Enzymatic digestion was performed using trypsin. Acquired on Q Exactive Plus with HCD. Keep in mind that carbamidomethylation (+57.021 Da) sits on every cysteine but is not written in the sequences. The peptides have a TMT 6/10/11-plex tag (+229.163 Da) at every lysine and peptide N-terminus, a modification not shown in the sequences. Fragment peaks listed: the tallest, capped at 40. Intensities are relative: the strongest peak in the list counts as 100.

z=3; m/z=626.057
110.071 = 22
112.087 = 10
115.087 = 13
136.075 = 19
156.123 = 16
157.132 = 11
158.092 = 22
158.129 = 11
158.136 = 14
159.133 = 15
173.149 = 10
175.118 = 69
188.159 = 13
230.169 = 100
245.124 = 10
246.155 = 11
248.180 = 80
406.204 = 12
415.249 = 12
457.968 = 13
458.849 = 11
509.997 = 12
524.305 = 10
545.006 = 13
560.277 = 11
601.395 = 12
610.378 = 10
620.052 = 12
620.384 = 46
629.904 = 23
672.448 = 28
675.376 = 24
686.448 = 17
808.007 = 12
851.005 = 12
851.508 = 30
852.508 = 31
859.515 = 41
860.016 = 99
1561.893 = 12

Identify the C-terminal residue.
That is arginine (R).

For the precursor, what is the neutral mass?
1875.149 Da, the result of (m/z minus 1.00728) times 3.

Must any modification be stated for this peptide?
Negative.

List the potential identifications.
1) KKQEGIVGSSR	0.99

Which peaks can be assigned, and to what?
{"Imm-R-NH3": 112.09, "y1-NH3+": 158.09, "y1+": 175.12, "whole tag": 230.17, "y2-NH3+": 245.12, "y4+": 406.20, "b4++": 601.40, "precursor-H2O+++": 620.05, "precursor-NH3+++": 620.38, "b5++": 629.90, "y7+": 675.38, "b6++": 686.45, "b9++": 808.01}

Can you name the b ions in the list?
b4, b5, b6 and b9.